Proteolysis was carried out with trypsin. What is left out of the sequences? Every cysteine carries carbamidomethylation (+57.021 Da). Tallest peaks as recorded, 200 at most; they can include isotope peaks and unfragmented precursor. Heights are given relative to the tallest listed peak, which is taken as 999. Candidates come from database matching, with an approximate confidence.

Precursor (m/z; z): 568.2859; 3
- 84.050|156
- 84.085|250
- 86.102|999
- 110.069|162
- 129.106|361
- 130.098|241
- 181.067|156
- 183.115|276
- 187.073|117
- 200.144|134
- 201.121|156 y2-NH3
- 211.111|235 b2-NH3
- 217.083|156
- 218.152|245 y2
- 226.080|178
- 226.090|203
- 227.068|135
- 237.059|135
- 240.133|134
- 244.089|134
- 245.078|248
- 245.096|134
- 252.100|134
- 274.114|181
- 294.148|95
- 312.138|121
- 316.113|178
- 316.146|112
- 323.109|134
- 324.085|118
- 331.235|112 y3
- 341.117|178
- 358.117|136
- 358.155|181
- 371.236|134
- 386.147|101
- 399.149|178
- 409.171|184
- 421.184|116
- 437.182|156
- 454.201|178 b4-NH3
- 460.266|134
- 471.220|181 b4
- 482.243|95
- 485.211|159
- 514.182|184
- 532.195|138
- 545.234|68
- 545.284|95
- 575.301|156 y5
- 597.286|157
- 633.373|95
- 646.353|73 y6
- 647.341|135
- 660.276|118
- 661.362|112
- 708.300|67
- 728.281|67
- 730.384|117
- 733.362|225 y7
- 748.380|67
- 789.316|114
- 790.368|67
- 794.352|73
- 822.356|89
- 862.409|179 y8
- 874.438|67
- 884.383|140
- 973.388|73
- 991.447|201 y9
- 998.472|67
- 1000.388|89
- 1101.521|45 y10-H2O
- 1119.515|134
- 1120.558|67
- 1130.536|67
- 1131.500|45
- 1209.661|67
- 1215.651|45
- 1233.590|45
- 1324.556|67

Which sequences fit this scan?
LNQDIKEESADEIAK (prob. 0.99)

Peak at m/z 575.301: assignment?
For m/z 575.301, the assignment is y5: the last 5 residues (DEIAK), charge 1+.

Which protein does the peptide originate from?
Holliday junction branch migration complex subunit RuvB (ruvB, Q9ZM57, Helicobacter pylori), residues 198 to 212.

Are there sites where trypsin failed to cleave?
1, located after K6.

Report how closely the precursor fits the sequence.
We calculate m/z 568.2880, so the error is -3.7 ppm.